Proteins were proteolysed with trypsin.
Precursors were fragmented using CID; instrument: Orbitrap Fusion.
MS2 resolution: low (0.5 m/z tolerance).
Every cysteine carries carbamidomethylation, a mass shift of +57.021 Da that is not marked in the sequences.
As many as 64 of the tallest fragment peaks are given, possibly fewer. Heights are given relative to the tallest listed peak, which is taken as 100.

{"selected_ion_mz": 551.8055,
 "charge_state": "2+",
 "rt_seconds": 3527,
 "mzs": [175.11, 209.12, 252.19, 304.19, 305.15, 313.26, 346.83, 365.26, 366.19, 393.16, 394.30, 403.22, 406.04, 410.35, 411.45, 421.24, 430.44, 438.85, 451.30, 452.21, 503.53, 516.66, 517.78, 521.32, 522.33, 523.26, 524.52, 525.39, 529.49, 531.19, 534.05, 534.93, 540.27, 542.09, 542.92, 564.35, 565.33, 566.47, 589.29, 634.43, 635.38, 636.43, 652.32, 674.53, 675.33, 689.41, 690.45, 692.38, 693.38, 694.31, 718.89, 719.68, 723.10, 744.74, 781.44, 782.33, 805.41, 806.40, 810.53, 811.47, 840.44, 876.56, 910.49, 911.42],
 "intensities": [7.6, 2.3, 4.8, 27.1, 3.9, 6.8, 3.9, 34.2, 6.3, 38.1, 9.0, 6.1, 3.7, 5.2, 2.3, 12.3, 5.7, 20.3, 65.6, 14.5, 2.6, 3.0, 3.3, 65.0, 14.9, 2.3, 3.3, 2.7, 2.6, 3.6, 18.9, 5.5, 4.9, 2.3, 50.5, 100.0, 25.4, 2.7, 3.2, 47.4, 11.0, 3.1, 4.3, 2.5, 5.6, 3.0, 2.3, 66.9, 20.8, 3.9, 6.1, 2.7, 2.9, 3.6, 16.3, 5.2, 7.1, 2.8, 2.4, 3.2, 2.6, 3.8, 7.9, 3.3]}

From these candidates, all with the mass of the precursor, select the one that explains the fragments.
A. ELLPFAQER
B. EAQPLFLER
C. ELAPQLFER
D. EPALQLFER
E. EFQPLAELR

The peptide is EPALQLFER (D).

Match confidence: 99%
Explained peaks: 564.35 (y4), 692.38 (y5), 451.30 (y3), 521.32 (b5-H2O), 542.92 (prec-H2O 2+), 634.43 (b6-H2O), 393.16 (b4-H2O), 304.19 (y2), 565.33 (y4 iso1), 693.38 (y5 iso1), 438.85 (y7 2+), 781.44 (b7-H2O), 522.33 (b5-H2O iso1), 452.21 (y3 iso1), 394.30 (b4-H2O iso1), 910.49 (b8-H2O), 175.11 (y1), 805.41 (y6), 403.22 (y6 2+), 675.33 (y5-NH3), 652.32 (b6), 876.56 (y7), 806.40 (y6 iso1), 209.12 (b2-H2O)